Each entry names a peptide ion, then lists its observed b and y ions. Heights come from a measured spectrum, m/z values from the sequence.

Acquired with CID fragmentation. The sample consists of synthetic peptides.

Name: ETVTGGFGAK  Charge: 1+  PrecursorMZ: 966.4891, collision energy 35
[275.171,6] [y3]
[330.166,1] [b3]
[422.240,36] [y4]
[431.214,2] [b4]
[479.261,41] [y5]
[488.235,1] [b5]
[536.283,76] [y6]
[545.257,15] [b6]
[637.330,100] [y7]
[692.325,8] [b7]
[736.399,38] [y8]
[749.346,7] [b8]
[820.384,24] [b9]
[837.446,44] [y9]

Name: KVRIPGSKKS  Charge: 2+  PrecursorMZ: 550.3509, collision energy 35
[228.171,1] [b2]
[234.145,6] [y2]
[302.177,1] [y6²⁺]
[326.219,1] [b6²⁺]
[362.240,1] [y3]
[384.272,3] [b3]
[433.782,31] [b8²⁺]
[436.769,1] [y8²⁺]
[449.272,2] [y4]
[486.303,3] [y9²⁺]
[497.356,7] [b4]
[497.830,100] [b9²⁺]
[506.293,7] [y5]
[594.409,1] [b5]
[603.346,4] [y6]
[651.430,2] [b6]
[716.430,1] [y7]
[738.462,4] [b7]
[866.557,28] [b8]
[872.531,2] [y8]
[971.600,1] [y9]
[994.652,1] [b9]

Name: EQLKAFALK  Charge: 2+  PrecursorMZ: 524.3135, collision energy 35
[147.113,1] [y1]
[258.108,23] [b2]
[260.197,16] [y2]
[331.234,19] [y3]
[339.221,2] [y6²⁺]
[359.200,1] [b6²⁺]
[371.193,8] [b3]
[395.763,17] [y7²⁺]
[451.261,37] [b8²⁺]
[459.792,31] [y8²⁺]
[478.302,37] [y4]
[499.287,3] [b4]
[549.340,75] [y5]
[570.325,3] [b5]
[677.434,65] [y6]
[717.393,6] [b6]
[788.430,18] [b7]
[790.519,100] [y7]
[901.514,66] [b8]
[918.577,5] [y8]

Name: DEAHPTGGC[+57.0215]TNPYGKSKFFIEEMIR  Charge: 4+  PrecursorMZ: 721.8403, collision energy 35
[210.125,1] [y3²⁺]
[227.090,1] [b4²⁺]
[245.077,3] [b2]
[288.203,2] [y2]
[316.114,1] [b3]
[326.140,1] [b6²⁺]
[339.168,5] [y5²⁺]
[383.162,2] [b8²⁺]
[395.710,2] [y6²⁺]
[404.886,1] [y9³⁺]
[419.243,3] [y3]
[433.897,1] [y10³⁺]
[453.173,10] [b4]
[463.177,3] [b9²⁺]
[469.244,2] [y7²⁺]
[476.595,1] [y11³⁺]
[495.603,2] [y12³⁺]
[513.701,1] [b10²⁺]
[529.228,2] [b15³⁺]
[548.286,11] [y4]
[550.226,2] [b5]
[558.239,3] [b16³⁺]
[570.722,5] [b11²⁺]
[582.308,27] [y14³⁺]
[619.249,4] [b12²⁺]
[620.322,5] [y15³⁺]
[650.342,12] [y10²⁺]
[651.273,8] [b6]
[654.005,4] [y16³⁺]
[677.329,40] [y5]
[707.348,9] [y17³⁺]
[708.295,9] [b7]
[714.389,4] [y11²⁺]
[726.355,1] [y18³⁺]
[729.291,2] [b14²⁺]
[736.677,3] [b20³⁺]
[742.900,9] [y12²⁺]
[745.363,8] [y19³⁺]
[765.316,8] [b8]
[779.692,12] [b21³⁺]
[790.413,19] [y6]
[793.339,4] [b15²⁺]
[811.396,100] [y21³⁺]
[822.706,5] [b22³⁺]
[824.432,10] [y13²⁺]
[836.855,5] [b16²⁺]
[857.082,5] [y22³⁺]
[866.386,3] [b23³⁺]
[872.958,63] [y14²⁺]
[880.761,55] [y23³⁺]
[900.902,8] [b17²⁺]
[904.081,14] [b24³⁺]
[923.776,4] [y24³⁺]
[925.347,11] [b9]
[929.980,6] [y15²⁺]
[937.481,13] [y7]
[974.436,6] [b18²⁺]
[980.503,5] [y16²⁺]
[1026.395,5] [b10]
[1047.971,1] [b19²⁺]
[1060.519,2] [y17²⁺]
[1084.550,7] [y8]
[1089.030,1] [y18²⁺]
[1104.513,1] [b20²⁺]
[1117.540,5] [y19²⁺]
[1140.438,12] [b11]
[1168.064,1] [y20²⁺]
[1212.645,1] [y9]
[1216.590,1] [y21²⁺]
[1233.555,1] [b22²⁺]
[1237.490,1] [b12]
[1299.677,1] [y10]
[1320.639,1] [y23²⁺]
[1400.554,1] [b13]
[1427.771,1] [y11]
[1457.575,1] [b14]
[1484.793,1] [y12]
[1585.670,1] [b15]
[1672.702,1] [b16]

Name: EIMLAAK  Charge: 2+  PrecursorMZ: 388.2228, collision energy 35
[147.113,4] [y1]
[218.150,47] [y2]
[243.134,2] [b2]
[267.159,7] [y5²⁺]
[289.187,100] [y3]
[374.174,1] [b3]
[402.271,29] [y4]
[487.258,1] [b4]
[533.312,18] [y5]
[558.296,1] [b5]
[629.333,1] [b6]
[646.396,1] [y6]

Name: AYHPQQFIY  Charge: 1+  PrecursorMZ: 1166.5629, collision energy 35
[372.167,4] [b3]
[442.234,1] [y3]
[469.219,1] [b4]
[570.292,2] [y4]
[597.278,12] [b5]
[698.351,2] [y5]
[725.337,16] [b6]
[795.404,49] [y6]
[872.405,42] [b7]
[932.462,17] [y7]
[985.489,100] [b8]
[1095.526,1] [y8]

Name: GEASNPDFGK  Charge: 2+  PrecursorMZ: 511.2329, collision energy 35
[147.113,1] [y1]
[187.071,31] [b2]
[204.134,8] [y2]
[258.108,15] [b3]
[282.145,1] [y5²⁺]
[339.166,2] [y6²⁺]
[345.140,11] [b4]
[351.203,13] [y3]
[382.682,1] [y7²⁺]
[418.201,29] [y8²⁺]
[459.183,21] [b5]
[466.230,2] [y4]
[482.722,2] [y9²⁺]
[556.236,1] [b6]
[563.282,100] [y5]
[671.263,7] [b7]
[677.325,34] [y6]
[764.357,46] [y7]
[818.332,9] [b8]
[835.394,73] [y8]
[875.353,1] [b9]

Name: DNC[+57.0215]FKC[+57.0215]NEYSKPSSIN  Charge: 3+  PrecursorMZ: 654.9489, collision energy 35
[230.077,2] [b2]
[246.145,1] [y2]
[323.182,1] [y6²⁺]
[333.139,1] [b5²⁺]
[333.177,1] [y3]
[390.108,6] [b3]
[413.155,2] [b6²⁺]
[420.209,1] [y4]
[448.230,3] [y8²⁺]
[470.176,5] [b7²⁺]
[512.751,6] [y9²⁺]
[517.262,8] [y5]
[534.697,32] [b8²⁺]
[537.176,4] [b4]
[569.772,6] [y10²⁺]
[616.229,15] [b9²⁺]
[645.357,16] [y6]
[649.788,1] [y11²⁺]
[659.745,2] [b10²⁺]
[665.271,2] [b5]
[713.835,4] [y12²⁺]
[723.792,11] [b11²⁺]
[732.389,15] [y7]
[772.319,4] [b12²⁺]
[787.369,9] [y13²⁺]
[815.835,5] [b13²⁺]
[825.302,7] [b6]
[859.351,29] [b14²⁺]
[867.385,15] [y14²⁺]
[895.452,12] [y8]
[915.893,100] [b15²⁺]
[924.406,5] [y15²⁺]
[939.345,2] [b7]
[1024.495,2] [y9]
[1068.387,8] [b8]
[1138.537,1] [y10]
[1231.451,1] [b9]
[1298.568,1] [y11]
[1318.483,1] [b10]